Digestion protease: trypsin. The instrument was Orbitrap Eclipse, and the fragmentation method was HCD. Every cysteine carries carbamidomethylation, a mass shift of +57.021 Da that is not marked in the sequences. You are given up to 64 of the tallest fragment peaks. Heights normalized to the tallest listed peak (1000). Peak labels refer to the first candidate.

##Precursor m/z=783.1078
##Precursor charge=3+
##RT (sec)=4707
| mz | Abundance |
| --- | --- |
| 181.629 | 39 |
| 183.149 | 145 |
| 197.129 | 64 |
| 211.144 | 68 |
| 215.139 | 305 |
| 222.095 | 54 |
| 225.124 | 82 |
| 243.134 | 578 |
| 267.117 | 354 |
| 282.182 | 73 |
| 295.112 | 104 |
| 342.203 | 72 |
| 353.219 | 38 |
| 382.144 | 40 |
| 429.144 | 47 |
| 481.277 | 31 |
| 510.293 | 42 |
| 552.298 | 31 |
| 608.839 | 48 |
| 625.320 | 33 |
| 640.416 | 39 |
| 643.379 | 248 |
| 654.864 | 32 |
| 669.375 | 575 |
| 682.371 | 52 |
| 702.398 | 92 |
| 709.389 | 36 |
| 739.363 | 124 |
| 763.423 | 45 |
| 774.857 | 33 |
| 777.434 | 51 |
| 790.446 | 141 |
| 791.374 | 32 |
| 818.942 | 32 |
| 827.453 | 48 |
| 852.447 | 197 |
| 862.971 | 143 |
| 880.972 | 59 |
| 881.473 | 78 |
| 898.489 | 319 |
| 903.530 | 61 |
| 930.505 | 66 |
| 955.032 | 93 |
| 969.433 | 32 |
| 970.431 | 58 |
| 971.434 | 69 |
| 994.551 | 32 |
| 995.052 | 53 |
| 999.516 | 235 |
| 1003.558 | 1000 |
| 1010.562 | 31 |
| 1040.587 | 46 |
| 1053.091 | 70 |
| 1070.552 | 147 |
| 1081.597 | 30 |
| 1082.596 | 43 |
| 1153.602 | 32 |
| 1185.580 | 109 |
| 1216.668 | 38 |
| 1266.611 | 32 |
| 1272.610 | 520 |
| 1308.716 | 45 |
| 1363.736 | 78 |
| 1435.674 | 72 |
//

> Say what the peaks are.
* 643.379 = y6
* 790.446 = y7
* 903.530 = y8
* 1040.587 = y9
* 763.423 = y13^2+
* 827.453 = y14^2+
* 862.971 = y15^2+
* 898.489 = y16^2+
* 955.032 = y17^2+
* 1003.558 = y18^2+
* 669.375 = y18^3+
* 1053.091 = y19^2+
* 702.398 = y19^3+
* 243.134 = b2
* 342.203 = b3
* 818.942 = y14-NH3^2+
* 994.551 = y18-H2O^2+
* 995.052 = y18-NH3^2+
* 225.124 = b2-H2O
* 215.139 = a2
* 777.434 = parent-NH3^3+
* 183.149 = internal-PI-CO
* 197.129 = internal-VP
* 211.144 = internal-PI
* 282.182 = internal-PIA
* 353.219 = internal-PIAA
* 481.277 = internal-PIAAQ

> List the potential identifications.
ELVPIAAQLDKEHLFPTAQVK
Reliability: firm
Likely also present: RVIISAPSADAPMFVMGVNQDK (3+, m/z 782.74): b6 640.416, y7 791.374, b10 1010.562, b11 1081.597